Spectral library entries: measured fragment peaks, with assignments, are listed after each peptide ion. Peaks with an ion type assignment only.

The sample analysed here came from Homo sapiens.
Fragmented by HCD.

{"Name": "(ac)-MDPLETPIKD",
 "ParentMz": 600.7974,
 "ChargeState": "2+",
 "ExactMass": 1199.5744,
 "peaks": [[146.06,52.8,"a1"],[174.06,87.3,"b1"],[183.15,55.6,"int PL-CO"],[185.09,22.7,"int DP-CO"],[199.11,7.4,"int TP"],[211.15,43.1,"int PL"],[213.09,19.5,"int DP"],[215.14,6.5,"int LE-CO"],[243.14,6.6,"int LE"],[245.12,10.2,"y2-NH3"],[262.14,95.8,"y2"],[289.09,17.7,"b2"],[312.19,13.6,"int TPI"],[326.17,15.9,"int DPL"],[339.24,28.1,"int PIK"],[340.19,41.0,"int PLE"],[375.23,7.0,"y3"],[386.14,29.4,"b3"],[440.29,8.2,"int TPIK"],[441.24,34.7,"int PLET"],[447.76,8.0,"y8-H2O++"],[455.22,21.9,"int DPLE"],[456.76,90.8,"y8++"],[472.28,86.4,"y4"],[499.23,6.3,"b4"],[514.27,8.7,"y9++"],[555.32,6.9,"y5-H2O"],[573.33,65.6,"y5"],[651.38,24.8,"int PLETPI"],[684.36,20.3,"y6-H2O"],[702.37,54.0,"y6"],[797.45,7.8,"y7-H2O"],[815.46,51.7,"y7"],[894.50,6.4,"y8-H2O"],[912.51,100.0,"y8"],[1027.54,27.1,"y9"]]}
Conf.: very strong